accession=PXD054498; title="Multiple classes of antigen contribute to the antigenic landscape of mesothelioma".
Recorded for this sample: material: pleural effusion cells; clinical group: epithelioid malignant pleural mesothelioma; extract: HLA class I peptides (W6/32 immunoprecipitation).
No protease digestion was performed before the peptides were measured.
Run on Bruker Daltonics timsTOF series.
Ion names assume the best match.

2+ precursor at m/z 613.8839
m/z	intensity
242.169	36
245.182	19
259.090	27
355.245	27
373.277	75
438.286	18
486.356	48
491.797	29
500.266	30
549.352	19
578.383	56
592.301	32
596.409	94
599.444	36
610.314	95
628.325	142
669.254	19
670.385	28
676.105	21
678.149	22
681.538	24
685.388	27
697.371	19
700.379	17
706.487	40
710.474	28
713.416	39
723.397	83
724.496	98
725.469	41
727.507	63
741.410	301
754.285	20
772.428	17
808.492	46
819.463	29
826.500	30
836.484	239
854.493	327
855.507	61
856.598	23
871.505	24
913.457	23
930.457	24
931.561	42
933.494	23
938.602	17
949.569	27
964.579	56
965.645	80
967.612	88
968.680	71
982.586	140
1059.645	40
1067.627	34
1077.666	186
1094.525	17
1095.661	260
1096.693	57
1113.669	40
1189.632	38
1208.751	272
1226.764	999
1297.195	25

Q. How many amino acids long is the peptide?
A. 10 amino acid residues.

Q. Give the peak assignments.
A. 245.182 [y2], 373.277 [y3], 486.356 [y4], 599.444 [y5], 727.507 [y6], 968.680 [y8], 259.090 [b2], 500.266 [b4], 628.325 [b5], 741.410 [b6], 854.493 [b7], 982.586 [b8], 491.797 [b8²⁺], 1095.661 [b9], 710.474 [y6-NH3], 610.314 [b5-H2O], 723.397 [b6-H2O], 836.484 [b7-H2O], 964.579 [b8-H2O], 1077.666 [b9-H2O], 713.416 [a6], 826.500 [a7], 1226.764 [parent], 855.507 [b7 isotope]

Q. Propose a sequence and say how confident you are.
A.
  EELKQIIKLL, confident